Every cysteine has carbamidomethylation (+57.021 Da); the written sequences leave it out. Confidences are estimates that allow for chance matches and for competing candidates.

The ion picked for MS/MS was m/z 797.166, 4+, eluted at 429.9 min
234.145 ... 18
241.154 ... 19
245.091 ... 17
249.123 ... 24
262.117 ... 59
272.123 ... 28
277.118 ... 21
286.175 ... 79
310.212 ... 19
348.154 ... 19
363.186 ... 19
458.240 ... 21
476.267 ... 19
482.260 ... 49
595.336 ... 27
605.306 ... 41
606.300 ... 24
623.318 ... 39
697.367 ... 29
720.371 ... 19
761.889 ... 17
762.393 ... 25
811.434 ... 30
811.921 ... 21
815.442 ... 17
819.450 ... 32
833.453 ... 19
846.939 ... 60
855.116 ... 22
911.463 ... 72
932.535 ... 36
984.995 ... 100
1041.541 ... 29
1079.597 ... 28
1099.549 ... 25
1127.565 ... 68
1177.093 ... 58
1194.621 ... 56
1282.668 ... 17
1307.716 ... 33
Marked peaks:
mz,ion
697.367,y11++
761.889,y12++
811.434,y13++
846.939,y14++
911.463,y15++
984.995,y16++
1041.541,y17++
1127.565,y19++
1177.093,y20++
855.116,y22+++
262.117,b2+
623.318,b5+
720.371,b6+
833.453,b7+
932.535,b8+
286.175,y5-NH3++
245.091,b2-NH3+
605.306,b5-H2O+
815.442,b7-H2O+
249.123,FT internal
272.123,VGD internal
277.118,FE internal
310.212,PIV internal
348.154,FEA internal
482.260,PIVGD internal
762.393,y12++ isotope
Best hit: FNFTLPIVGDIFEAVEYVEEREEIAKK
Certainty: strong, 90%
Other possibilities: none found
Chemical formula: C148H225N33O45 | Calculated mass: 3184.6332 Da | Intensity explained: 73% | Cleavages seen: 12 of 26 | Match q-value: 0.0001 | Protein: B30.2/SPRY domain-containing protein (TRIADDRAFT_61890, B3SC93)
Probable co-eluting peptide: TALLDFLETLIESK/2 at m/z 796.94, with y2+ 234.145, y3+ 363.186, y4+ 476.267, y7+ 819.450, y9+ 1079.597, y10+ 1194.621

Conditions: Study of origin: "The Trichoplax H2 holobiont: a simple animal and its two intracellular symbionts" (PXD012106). Sample species: Trichoplax sp. H2. Conditions of this sample: material: whole animals. The protease here was trypsin. Instrument: Q Exactive, HCD.